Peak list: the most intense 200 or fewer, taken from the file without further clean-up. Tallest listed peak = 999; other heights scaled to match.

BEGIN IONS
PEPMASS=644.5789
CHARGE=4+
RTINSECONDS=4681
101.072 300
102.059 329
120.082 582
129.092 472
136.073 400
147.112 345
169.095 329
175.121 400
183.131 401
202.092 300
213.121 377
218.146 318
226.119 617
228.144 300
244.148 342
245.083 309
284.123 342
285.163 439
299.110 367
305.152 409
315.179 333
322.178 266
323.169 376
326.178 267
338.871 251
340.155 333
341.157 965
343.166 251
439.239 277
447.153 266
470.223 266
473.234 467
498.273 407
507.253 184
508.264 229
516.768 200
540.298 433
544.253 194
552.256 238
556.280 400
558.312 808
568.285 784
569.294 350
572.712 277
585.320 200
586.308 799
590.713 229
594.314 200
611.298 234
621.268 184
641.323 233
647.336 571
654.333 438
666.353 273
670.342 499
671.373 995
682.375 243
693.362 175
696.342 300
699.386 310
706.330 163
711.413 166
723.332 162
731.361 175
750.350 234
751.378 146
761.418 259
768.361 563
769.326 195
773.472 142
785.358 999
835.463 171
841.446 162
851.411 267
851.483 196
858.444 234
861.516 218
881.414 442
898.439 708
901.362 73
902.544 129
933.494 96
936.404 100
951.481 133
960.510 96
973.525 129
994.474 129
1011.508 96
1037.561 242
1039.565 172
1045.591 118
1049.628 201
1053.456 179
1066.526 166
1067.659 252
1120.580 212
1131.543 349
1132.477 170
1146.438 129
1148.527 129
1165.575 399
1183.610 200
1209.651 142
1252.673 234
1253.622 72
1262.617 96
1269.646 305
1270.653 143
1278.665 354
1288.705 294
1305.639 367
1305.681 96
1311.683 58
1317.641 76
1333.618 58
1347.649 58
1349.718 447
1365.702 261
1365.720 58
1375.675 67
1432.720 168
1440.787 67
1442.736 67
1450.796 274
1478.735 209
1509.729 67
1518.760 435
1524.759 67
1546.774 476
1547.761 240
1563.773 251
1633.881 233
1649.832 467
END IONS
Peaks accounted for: 101.072 is a(1) | 120.082 is immonium F | 175.121 is y(1) | 284.123 is int(PGE) | 285.163 is b(2) | 439.239 is b(4) | 516.768 is b(9)-H2O²⁺ | 556.280 is y(4) | 568.285 is b(5) | 666.353 is b(12)-H2O²⁺ | 670.342 is y(5) | 696.342 is b(6) | 785.358 is y(6) | 841.446 is y(14)²⁺ | 881.414 is y(7)-NH3 | 898.439 is y(7) | 1011.508 is y(8) | 1148.527 is b(10)-NH3 | 1165.575 is b(10) | 1278.665 is b(11) | 1349.718 is b(12) | 1546.774 is b(14)-H2O
Rank 1: QRPGEQPTRDLAQSLLDNSFFR (confidence 0.99)
PTMs: none; Formula: C111H175N35O36; Calculated monoisotopic mass: 2574.2939 Da; Cleavages seen: 14 of 21; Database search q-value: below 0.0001; Species: Corynebacterium glutamicum

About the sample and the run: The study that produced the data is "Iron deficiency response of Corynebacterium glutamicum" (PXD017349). Sample source (organism): Corynebacterium glutamicum ATCC 13032. Recorded for this sample: strain: ATCC 13032; genotype: wild type; material: cells; medium: glucose minimal medium; time: late exponential phase; treatment: regular iron; dose: 36 µM iron. Protein digestion was performed with trypsin. Instrument | TripleTOF 6600.